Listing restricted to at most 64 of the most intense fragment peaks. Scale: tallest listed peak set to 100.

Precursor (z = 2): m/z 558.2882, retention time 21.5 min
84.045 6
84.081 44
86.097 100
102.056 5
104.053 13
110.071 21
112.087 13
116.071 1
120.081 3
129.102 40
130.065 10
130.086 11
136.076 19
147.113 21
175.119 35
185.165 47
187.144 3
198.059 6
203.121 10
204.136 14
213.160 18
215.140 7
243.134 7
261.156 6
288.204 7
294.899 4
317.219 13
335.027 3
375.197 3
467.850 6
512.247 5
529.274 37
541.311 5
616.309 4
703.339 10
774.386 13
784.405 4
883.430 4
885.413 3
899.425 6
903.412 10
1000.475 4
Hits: {"IVEASSPGNGGK": "firm"}
Modifications: none | Matched intensity: 66% | Backbone bonds with an ion: 9 of 11 | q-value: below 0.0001 | Precursor neutral mass: 1114.562 Da | Stretches of unproven order: I1-V2, P7-G8
Peak identities:
ion	m/z
immonium L/I	86.097
a2	185.165
immonium K-17	84.081
y1-18	129.102
y6	529.274
y1	147.113
b2	213.160
y2	204.136
y9	774.386
y1-17	130.086
y10	903.412
y8	703.339
y3	261.156
immonium E-18	84.045
immonium E	102.056
y6-17	512.247
y7	616.309
y10-18	885.413
y4	375.197

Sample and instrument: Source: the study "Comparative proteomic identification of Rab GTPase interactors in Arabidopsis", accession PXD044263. Sample origin: Arabidopsis thaliana. Recorded for this sample: strain: Col-0; material: roots; treatment: naphthyl acetic acid; dose: 5 µM; time: 3 days after treatment (17 days growth); medium: 0.3x Murashige and Skoog, 1% sucrose, liquid; extract: anti-GFP co-immunoprecipitation of crosslinked microsomes. Peptides were produced with trypsin as the protease. Instrument = Q Exactive.